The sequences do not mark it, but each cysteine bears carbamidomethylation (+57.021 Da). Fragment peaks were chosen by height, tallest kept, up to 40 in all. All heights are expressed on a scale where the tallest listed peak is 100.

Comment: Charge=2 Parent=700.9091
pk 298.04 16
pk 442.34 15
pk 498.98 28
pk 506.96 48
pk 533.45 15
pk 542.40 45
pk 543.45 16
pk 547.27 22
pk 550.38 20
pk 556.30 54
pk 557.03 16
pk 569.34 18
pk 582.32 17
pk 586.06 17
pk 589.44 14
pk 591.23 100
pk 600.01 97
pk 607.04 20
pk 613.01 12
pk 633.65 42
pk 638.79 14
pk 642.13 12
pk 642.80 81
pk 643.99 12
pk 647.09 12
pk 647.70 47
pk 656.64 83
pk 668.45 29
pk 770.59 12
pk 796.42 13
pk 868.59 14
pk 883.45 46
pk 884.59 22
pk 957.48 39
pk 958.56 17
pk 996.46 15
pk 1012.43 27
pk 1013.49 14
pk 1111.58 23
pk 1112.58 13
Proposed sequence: DSLKGRILEVSLA
Confidence in the match: 0.99
Molecular formula: C61H109N17O20; Precursor mass error: +0.1 ppm; Explained intensity: 43%; Bonds covered: 6 of 12; Observed mass: 1399.804 Da; Stretches of unproven order: D1-K4, G5-I7, S11-L12
Marked peaks:
pk 298.04 16 b3-H2O
pk 442.34 15 n/a
pk 498.98 28 n/a
pk 506.96 48 b9^2+
pk 533.45 15 n/a
pk 542.40 45 n/a
pk 543.45 16 n/a
pk 547.27 22 n/a
pk 550.38 20 n/a
pk 556.30 54 b10^2+
pk 557.03 16 n/a
pk 569.34 18 n/a
pk 582.32 17 n/a
pk 586.06 17 n/a
pk 589.44 14 n/a
pk 591.23 100 n/a
pk 600.01 97 y11^2+ or b11^2+
pk 607.04 20 n/a
pk 613.01 12 n/a
pk 633.65 42 n/a
pk 638.79 14 n/a
pk 642.13 12 n/a
pk 642.80 81 n/a
pk 643.99 12 n/a
pk 647.09 12 n/a
pk 647.70 47 n/a
pk 656.64 83 b12^2+
pk 668.45 29 n/a
pk 770.59 12 b7
pk 796.42 13 n/a
pk 868.59 14 n/a
pk 883.45 46 b8
pk 884.59 22 b8 M+1
pk 957.48 39 y9
pk 958.56 17 y9 M+1
pk 996.46 15 n/a
pk 1012.43 27 b9
pk 1013.49 14 b9 M+1
pk 1111.58 23 b10
pk 1112.58 13 b10 M+1

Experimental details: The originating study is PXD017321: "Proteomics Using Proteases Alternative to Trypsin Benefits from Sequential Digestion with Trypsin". The material is from Schizosaccharomyces pombe OY26. The sample: strain: oy26; material: whole cell lysate; extract: in-gel digest with AspN. The enzyme used for digestion was Asp-N. Peptides were fragmented with CID and the spectra were recorded on LTQ Orbitrap Elite. Fragments were measured at unit resolution, so match them within 0.5 m/z.